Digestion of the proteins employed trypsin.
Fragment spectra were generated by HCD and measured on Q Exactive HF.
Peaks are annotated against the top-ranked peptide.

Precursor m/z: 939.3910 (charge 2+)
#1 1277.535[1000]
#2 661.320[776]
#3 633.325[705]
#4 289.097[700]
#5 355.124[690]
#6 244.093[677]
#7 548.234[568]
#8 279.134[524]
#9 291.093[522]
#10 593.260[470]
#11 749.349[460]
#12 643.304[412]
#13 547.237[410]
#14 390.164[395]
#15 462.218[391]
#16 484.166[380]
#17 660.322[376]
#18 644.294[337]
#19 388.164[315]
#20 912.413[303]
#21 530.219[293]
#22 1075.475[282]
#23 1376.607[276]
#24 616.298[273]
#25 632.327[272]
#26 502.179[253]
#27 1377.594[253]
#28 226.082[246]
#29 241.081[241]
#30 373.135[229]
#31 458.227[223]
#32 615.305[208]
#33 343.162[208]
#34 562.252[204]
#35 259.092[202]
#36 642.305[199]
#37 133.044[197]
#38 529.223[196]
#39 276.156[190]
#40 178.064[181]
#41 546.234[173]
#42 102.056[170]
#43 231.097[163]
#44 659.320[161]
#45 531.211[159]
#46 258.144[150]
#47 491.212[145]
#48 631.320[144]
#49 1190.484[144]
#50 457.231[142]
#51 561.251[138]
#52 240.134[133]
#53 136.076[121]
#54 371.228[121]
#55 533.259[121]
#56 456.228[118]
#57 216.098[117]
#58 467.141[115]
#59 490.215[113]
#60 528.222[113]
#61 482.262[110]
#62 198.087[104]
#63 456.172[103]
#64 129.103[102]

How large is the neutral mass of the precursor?
First m/z − 1.00728, then × 2: 1876.767 Da.

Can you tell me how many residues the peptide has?
It has 16 residues.

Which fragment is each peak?
a1	102.056
y1-H2O	129.103
immonium Y	136.076
a2	231.097
b2-H2O	241.081
y2-H2O	258.144
b2	259.092
y2	276.156
int(NEV)	343.162
b3-H2O	355.124
b3	373.135
y4	462.218
b4-H2O	484.166
b4	502.179
y5	593.260
y7	749.349
y8	912.413
y9	1075.475
y11	1277.535
y12	1376.607

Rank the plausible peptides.
EENEVSDYYGVMGEEK
How sure: 99%
Alternative assignments: none in contention